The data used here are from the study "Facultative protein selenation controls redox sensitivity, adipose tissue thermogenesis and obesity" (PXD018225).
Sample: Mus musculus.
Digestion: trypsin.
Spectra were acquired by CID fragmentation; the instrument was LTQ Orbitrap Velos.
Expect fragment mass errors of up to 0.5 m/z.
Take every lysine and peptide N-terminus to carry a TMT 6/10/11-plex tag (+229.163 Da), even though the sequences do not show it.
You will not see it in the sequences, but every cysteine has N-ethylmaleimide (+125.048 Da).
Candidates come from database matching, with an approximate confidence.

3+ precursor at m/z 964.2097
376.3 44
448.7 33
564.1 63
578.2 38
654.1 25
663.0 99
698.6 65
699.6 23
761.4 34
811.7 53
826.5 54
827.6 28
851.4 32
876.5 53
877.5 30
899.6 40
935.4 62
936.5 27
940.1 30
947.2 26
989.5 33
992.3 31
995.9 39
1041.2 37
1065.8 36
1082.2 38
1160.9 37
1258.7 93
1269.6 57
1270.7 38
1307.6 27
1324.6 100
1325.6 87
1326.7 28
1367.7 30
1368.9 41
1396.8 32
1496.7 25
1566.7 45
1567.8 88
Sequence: IQNLQSQIDLLAPTHLDNGVDK (0.90)
PTMs: only the fixed ones
Monoisotopic mass: 2889.5966 Da
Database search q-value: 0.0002
Protein match: Angiopoietin-related protein 4 (Angptl4, Q9Z1P8)
Interpreted peaks:
376.3 44 y1
448.7 33 ?
564.1 63 ?
578.2 38 ?
654.1 25 y16-H2O+++ or y10-H2O++
663.0 99 y10++
698.6 65 y11++
699.6 23 ?
761.4 34 y5
811.7 53 y13++
826.5 54 b5
827.6 28 b5 13C
851.4 32 ?
876.5 53 y6
877.5 30 y6 13C
899.6 40 ?
935.4 62 ?
936.5 27 ?
940.1 30 ?
947.2 26 ?
989.5 33 y7
992.3 31 ?
995.9 39 ?
1041.2 37 ?
1065.8 36 b17++
1082.2 38 ?
1160.9 37 ?
1258.7 93 b21++
1269.6 57 b9
1270.7 38 b9 13C
1307.6 27 y10-NH3
1324.6 100 y10
1325.6 87 y10 13C
1326.7 28 ?
1367.7 30 ?
1368.9 41 ?
1396.8 32 ?
1496.7 25 ?
1566.7 45 b12
1567.8 88 ?